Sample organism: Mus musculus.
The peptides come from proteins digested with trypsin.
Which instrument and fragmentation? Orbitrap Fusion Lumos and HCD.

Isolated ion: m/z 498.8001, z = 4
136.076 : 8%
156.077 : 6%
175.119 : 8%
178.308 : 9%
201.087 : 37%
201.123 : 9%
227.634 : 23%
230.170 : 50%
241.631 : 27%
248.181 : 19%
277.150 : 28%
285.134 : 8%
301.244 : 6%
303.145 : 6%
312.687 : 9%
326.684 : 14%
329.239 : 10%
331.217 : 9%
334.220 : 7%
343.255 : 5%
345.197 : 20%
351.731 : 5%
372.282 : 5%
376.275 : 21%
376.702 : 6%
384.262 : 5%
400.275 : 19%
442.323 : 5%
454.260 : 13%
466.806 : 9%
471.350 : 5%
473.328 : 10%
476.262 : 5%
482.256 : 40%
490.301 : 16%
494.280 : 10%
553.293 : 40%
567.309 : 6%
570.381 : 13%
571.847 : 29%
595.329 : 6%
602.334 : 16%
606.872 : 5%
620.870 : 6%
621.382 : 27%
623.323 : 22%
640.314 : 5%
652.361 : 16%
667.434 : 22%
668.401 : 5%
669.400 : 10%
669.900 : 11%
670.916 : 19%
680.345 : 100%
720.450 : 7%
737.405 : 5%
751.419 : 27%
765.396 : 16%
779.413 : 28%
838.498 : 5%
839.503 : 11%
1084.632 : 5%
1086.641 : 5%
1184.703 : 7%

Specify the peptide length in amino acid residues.
Peptide length = 14 residues.

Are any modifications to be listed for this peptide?
Yes. Reportable: a TMT 6/10/11-plex tag on the N-terminus and a TMT 6/10/11-plex tag on K14.

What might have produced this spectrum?
(+229.16)-DHAVVVGVYRPPPK(+229.16) (99%)

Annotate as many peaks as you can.
230.170 -> tag ion | 553.293 -> b3 | 482.256 -> b2 | 571.847 -> y8^2+ | 277.150 -> b3^2+ | 621.382 -> y9^2+ | 241.631 -> b2^2+ | 667.434 -> y4 | 376.275 -> y1 | 345.197 -> b1 | 670.916 -> y10^2+ | 652.361 -> b4 | 326.684 -> b4^2+ | 570.381 -> y3 | 454.260 -> b7^2+ | 473.328 -> y2 | 136.076 -> immonium Y | 720.450 -> y11^2+ | 334.220 -> y4^2+ | 476.262 -> int(GVYR)